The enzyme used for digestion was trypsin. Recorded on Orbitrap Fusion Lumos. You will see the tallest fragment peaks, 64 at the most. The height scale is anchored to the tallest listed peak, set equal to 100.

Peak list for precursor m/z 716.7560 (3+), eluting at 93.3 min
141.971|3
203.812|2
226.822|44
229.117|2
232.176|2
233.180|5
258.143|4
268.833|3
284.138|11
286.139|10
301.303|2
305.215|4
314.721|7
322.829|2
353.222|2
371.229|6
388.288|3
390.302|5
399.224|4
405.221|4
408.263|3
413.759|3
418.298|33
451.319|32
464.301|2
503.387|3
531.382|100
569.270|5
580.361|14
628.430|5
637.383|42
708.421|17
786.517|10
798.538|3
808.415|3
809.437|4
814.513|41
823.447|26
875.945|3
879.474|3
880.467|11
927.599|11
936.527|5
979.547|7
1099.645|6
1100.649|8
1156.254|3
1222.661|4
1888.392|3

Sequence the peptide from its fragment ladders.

Precursor at m/z 716.7560 and 3+, hence neutral mass 2147.246 Da.

y series read C-terminus first; origin at water plus a proton (19.018):
y1 451.319: +432.301 = K(+304.21)
y2 580.361: +129.042 = E
y3 637.383: +57.022 = G
y4 708.421: +71.038 = A
y5 823.447: +115.026 = D
y6 936.527: +113.080 = L/I
What remains between the final y ion and the whole peptide (MH+)? 1211.73 = a gap, left open

b ladder (N-terminus first), start = proton (1.007):
b1 418.298: +417.291 = L/I with the terminal +304.21
b2 531.382: +113.084 = L/I
b3 628.430: +97.048 = P
b4 814.513: +186.083 = W
b5 927.599: +113.086 = L/I
b7 1099.645: +172.046 = perhaps D + G (order unknown)

b 1099.645 plus y 936.527 differs from the neutral mass plus two protons by 113.09 = L/I

Combined: [TMTpro]-LLPWL<gap 172.046>LLDAGEK[TMTpro]. These steps give only the mass of each gap. I and L are not distinguished.

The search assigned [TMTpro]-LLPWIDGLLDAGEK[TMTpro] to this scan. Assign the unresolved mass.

172.046: DG, 172.048 by calculation
Peptide mass: 2147.249 Da (calculated).

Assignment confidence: 99%
Assignments:
int(ID): 229.117
int(PW): 284.138
int(IDG): 286.139
cleaved tag: 305.215
a(1): 390.302
int(IDGL): 399.224
b(1): 418.298
y(1): 451.319
a(2): 503.387
b(2): 531.382
int(PWIDG): 569.270
y(2): 580.361
b(3): 628.430
y(3): 637.383
y(4): 708.421
a(4): 786.517
y(12)++: 809.437
b(4): 814.513
y(5): 823.447
b(5): 927.599
y(6): 936.527
b(7): 1099.645
b(7) 13C: 1100.649